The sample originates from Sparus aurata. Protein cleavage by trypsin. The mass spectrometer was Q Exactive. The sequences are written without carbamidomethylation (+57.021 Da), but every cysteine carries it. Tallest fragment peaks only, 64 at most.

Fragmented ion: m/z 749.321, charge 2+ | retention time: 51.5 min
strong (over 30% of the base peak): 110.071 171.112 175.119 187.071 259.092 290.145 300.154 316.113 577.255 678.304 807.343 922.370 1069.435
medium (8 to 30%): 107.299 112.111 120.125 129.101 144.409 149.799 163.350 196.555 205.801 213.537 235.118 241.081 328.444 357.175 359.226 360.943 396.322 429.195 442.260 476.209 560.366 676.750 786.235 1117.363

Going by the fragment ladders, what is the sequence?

A precursor at m/z 749.321 with charge 2+ means a neutral mass of 1496.627 Da.

We read the y series from the C-terminus, starting from water plus a proton (19.018):
y1 175.119: +156.101 = R
y2 290.145: +115.026 = D
y? 476.209: +186.064 = a gap that may be W, or A + D, or E + G (this step gives no order)
y? 577.255: +101.046 = T
y? 678.304: +101.049 = T
y? 807.343: +129.039 = E
y? 922.370: +115.027 = D
y? 1069.435: +147.065 = F
Subtracting the last y ion from MH+: 428.20 = an unassigned stretch

b series, N-terminal end first, starting from the mass of a proton (1.007):
b2 171.112: +170.105 = a gap that may be A + V, or G + L/I (this step gives no order)
b3 300.154: +129.042 = E
b4 429.195: +129.041 = E

Sequence with mass gaps: {170.105}EEFDETT{186.064}DR.

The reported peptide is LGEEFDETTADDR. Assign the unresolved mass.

LG weighs 170.106, for the gap of 170.105.
AD weighs 186.064, for the gap of 186.064.
Calculated mass 1496.627 Da; observed 1496.627 Da.

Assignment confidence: 99%
Annotation: b2 = 171.112, y1 = 175.119, int. GE = 187.071, int. EE-H2O = 241.081, int. EE = 259.092, y2 = 290.145, b3 = 300.154, int. GEE = 316.113, b4 = 429.195, y4 = 476.209, y5 = 577.255, y6 = 678.304, y7 = 807.343, y8 = 922.370, y9 = 1069.435